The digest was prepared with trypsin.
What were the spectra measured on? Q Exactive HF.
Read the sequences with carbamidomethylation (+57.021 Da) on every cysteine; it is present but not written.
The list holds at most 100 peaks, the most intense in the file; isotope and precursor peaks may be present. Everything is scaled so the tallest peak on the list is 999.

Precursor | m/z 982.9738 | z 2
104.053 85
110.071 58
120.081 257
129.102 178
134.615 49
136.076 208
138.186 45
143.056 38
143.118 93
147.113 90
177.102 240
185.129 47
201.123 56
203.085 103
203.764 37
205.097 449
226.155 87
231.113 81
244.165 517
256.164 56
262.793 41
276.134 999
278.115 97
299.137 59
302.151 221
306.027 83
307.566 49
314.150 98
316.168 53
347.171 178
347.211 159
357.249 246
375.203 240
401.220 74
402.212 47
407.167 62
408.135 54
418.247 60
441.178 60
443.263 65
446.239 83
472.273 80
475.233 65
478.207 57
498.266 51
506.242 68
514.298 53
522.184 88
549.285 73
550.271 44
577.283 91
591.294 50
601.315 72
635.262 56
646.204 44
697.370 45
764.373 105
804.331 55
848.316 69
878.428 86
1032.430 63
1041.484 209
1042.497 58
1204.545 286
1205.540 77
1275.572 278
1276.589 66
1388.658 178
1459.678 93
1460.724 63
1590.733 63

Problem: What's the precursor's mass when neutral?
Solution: In daltons, 1963.933, from (m/z − 1.00728) × 2.

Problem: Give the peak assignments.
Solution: 104.053 imm(M), 120.081 imm(F), 129.102 y1-H2O, 136.076 imm(Y), 147.113 y1, 177.102 a2, 185.129 int. AL, 203.085 int. MA, 205.097 b2, 226.155 y2-H2O, 231.113 int. VM, 244.165 y2, 256.164 int. ALA, 276.134 b3, 278.115 int. YN, 302.151 int. AVM, 316.168 int. MAL, 357.249 y3, 375.203 b4, 441.178 int. YYN, 472.273 y4, 506.242 b5, 522.184 int. NYED, 549.285 a6, 577.283 b6, 601.315 y5, 764.373 y6, 878.428 y7, 1041.484 y8, 1204.545 y9, 1205.540 y9 iso1, 1275.572 y10, 1388.658 y11, 1459.678 y12, 1590.733 y13

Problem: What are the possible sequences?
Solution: GFAVMALAYYNYEDLPK - 99%